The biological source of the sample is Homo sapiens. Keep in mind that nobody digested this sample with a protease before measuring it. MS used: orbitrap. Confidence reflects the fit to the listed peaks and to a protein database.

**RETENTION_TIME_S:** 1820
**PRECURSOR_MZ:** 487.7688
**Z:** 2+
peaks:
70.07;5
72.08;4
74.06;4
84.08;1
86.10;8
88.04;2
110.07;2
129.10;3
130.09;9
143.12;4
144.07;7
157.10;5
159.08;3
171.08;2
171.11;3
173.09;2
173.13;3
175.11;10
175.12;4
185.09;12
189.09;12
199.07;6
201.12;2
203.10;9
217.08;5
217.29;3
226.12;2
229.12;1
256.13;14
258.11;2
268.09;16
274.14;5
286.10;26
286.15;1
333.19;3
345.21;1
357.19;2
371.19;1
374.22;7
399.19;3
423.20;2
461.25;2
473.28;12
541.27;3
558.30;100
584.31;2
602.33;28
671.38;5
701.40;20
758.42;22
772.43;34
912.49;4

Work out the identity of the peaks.
175.12 y1 +R | 374.22 y3 +AQ | 473.28 y4 +V | 602.33 y5 +E | 701.40 y6 +V | 772.43 y7 +A | 203.10 b2 +TT | 274.14 b3 +A | 357.19 y3-NH3 | 584.31 y5-H2O | 185.09 b2-H2O | 256.13 b3-H2O | 74.06 a1 | 175.11 a2 | 72.08 imm(V)

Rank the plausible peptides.
TTAVEVAQR 0.99

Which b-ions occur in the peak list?
b2 and b3.

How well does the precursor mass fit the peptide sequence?
Since the calculated m/z is 487.7669, the error works out to +3.9 ppm.